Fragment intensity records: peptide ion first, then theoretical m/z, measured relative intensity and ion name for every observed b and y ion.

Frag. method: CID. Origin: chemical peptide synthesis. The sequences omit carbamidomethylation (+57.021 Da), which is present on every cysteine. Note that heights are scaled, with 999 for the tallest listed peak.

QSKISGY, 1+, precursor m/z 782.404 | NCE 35
239.103 | 40 y2 / 326.135 | 283 y3 / 344.193 | 135 b3 / 439.219 | 945 y4 / 457.277 | 878 b4 / 544.309 | 567 b5 /
567.314 | 999 y5 / 601.330 | 783 b6 / 654.346 | 189 y6

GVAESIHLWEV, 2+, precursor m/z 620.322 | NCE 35
228.134 | 20 b3 / 247.129 | 80 y2 / 357.177 | 20 b4 / 433.208 | 40 y3 / 444.209 | 10 b5 / 497.261 | 100 b9^2+ /
542.277 | 60 y9^2+ / 546.292 | 40 y4 / 557.293 | 30 b6 / 561.783 | 999 b10^2+ / 591.811 | 20 y10^2+ / 683.351 | 40 y5 /
694.352 | 50 b7 / 796.435 | 20 y6 / 807.436 | 70 b8 / 883.467 | 40 y7 / 993.515 | 500 b9 / 1012.510 | 20 y8 /
1083.547 | 30 y9 / 1122.558 | 130 b10

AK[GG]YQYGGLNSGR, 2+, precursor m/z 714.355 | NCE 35
232.140 | 999 y2 / 314.182 | 60 b2 / 319.172 | 10 y3 / 330.675 | 50 y7^2+ / 433.215 | 50 y4 / 441.709 | 10 b7^2+ /
477.246 | 120 b3 / 546.299 | 20 y5 / 555.272 | 60 b9^2+ / 603.321 | 40 y6 / 605.304 | 40 b4 / 660.342 | 170 y7 /
678.836 | 50 y11^2+ / 768.367 | 60 b5 / 823.406 | 120 y8 / 825.389 | 10 b6 / 951.464 | 90 y9 / 995.495 | 20 b8 /
1109.537 | 10 b9 / 1114.528 | 230 y10 / 1196.569 | 10 b10

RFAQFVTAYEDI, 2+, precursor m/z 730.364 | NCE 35
247.129 | 100 y2 / 304.177 | 10 b2 / 375.214 | 30 b3 / 376.171 | 130 y3 / 461.251 | 30 b8^2+ / 503.272 | 160 b4 /
539.235 | 350 y4 / 607.304 | 350 b10^2+ / 610.272 | 170 y5 / 650.341 | 170 b5 / 664.817 | 739 b11^2+ / 711.320 | 529 y6 /
749.409 | 959 b6 / 810.388 | 90 y7 / 850.457 | 450 b7 / 921.494 | 999 b8 / 957.456 | 100 y8 / 1084.557 | 599 b9 /
1085.515 | 280 y9 / 1156.552 | 10 y10 / 1213.600 | 360 b10 / 1328.627 | 90 b11

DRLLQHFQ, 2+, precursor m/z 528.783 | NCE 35
272.135 | 30 b2 / 294.145 | 370 y2 / 382.214 | 919 b6^2+ / 385.219 | 30 b3 / 431.204 | 250 y3 / 455.748 | 999 b7^2+ /
471.269 | 769 y7^2+ / 498.303 | 180 b4 / 559.262 | 50 y4 / 626.362 | 539 b5 / 672.346 | 30 y5 / 763.421 | 959 b6 /
785.430 | 60 y6 / 910.489 | 240 b7